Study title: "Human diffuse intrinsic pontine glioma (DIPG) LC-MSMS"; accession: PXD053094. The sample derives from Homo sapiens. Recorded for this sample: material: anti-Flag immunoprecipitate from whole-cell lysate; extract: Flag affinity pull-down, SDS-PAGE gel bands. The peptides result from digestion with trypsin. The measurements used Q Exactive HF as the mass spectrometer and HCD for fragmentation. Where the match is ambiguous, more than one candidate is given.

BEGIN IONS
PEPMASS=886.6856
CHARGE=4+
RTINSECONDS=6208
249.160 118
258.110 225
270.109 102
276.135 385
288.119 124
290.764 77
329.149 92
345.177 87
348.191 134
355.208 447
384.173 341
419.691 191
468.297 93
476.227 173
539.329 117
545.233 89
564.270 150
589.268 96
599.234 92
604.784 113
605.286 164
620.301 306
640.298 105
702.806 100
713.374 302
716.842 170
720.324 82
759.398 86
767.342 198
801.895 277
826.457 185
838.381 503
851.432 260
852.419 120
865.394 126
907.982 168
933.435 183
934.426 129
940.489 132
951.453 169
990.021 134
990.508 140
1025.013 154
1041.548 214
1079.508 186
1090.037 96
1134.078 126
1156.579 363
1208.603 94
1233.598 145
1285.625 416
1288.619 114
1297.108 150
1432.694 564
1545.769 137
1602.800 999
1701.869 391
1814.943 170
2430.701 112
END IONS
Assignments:
355.208  y3 +HAK
468.297  y4 +I
539.329  y5 +A
713.374  y6 +C(pam)
826.457  y7 +L
940.489  y8 +N
1041.548  y9 +T
1156.579  y10 +D
1285.625  y11 +E
1432.694  y12 +F
716.842  y12 2+
1545.769  y13 +L
1602.800  y14 +G
801.895  y14 2+
1701.869  y15 +V
851.432  y15 2+
1814.943  y16 +L
907.982  y16 2+
1025.013  y18 2+ +AY
1297.108  y23 2+
276.135  b2 +FQ
620.301  b6
767.342  b7 +M(ox)
838.381  b8 +A
951.453  b9 +L
1079.508  b10 +Q
1288.619  y23-NH3 2+
933.435  b9-H2O
934.426  b9-NH3
258.110  internal QE
270.109  internal EAS-H2O
288.119  internal EAS
345.177  internal SSAV
348.191  internal AYL
Plausible peptides:
  FQSSAVM(ox)ALQEASEAYLVGLFEDTNLC(pam)AIHAK, strong
Modified residues: oxidation on M7 and propionamide on C27; Formula: C156H243N39O51S2; Precursor mass error: +2.0 ppm; Share of listed intensity explained: 73%; Bond coverage: 21 of 31; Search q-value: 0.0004; From protein: Histone H3.2 (H3C15, Q71DI3); Position in protein: 85-116; Observed mass: 3542.713 Da; Residues the ladder does not order: F1-Q2, S3-V6, E11-E14, A15-Y16, H30-K32